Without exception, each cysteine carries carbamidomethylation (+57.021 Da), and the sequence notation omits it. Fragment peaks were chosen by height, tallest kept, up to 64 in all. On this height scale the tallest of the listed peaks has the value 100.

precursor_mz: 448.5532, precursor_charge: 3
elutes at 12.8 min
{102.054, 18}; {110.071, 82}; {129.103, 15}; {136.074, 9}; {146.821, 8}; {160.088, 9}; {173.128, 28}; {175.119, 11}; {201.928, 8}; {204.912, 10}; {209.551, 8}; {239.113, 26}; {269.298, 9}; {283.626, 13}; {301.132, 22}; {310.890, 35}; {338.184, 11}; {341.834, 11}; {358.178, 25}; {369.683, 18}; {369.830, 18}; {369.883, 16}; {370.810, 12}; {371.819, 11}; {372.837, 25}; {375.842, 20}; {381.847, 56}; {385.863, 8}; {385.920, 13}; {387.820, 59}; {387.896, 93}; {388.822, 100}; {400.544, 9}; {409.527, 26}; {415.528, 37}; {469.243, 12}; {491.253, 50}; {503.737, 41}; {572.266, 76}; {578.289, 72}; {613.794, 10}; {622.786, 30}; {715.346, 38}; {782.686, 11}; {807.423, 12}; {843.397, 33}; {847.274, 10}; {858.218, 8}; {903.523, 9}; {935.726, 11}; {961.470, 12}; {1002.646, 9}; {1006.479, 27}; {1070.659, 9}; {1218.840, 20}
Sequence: VTHYQHSSTQR
Match confidence: 0.99
Chemical formula: C56H86N20O19
Mass error: -0.0 ppm
Intensity explained: 46%
Protein: Protein transport protein Sec23B (SEC23B, Q15437)
Precursor neutral mass: 1342.638 Da
Fragment ions: 110.071 imm(H) | 136.074 imm(Y) | 173.128 a2 | 175.119 y1 | 338.184 b3 | 358.178 y6 2+ | 381.847 y9 3+ | 415.528 y10 3+ | 491.253 y4 | 503.737 y8 2+ | 572.266 y9 2+ | 578.289 y5 | 613.794 y10-H2O 2+ | 622.786 y10 2+ | 715.346 y6 | 843.397 y7 | 1006.479 y8

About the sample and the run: Sample species: Homo sapiens. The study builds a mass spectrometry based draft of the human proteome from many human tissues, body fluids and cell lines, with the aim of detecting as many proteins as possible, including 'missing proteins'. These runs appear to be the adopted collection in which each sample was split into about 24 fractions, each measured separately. MS/MS fragmentation: HCD.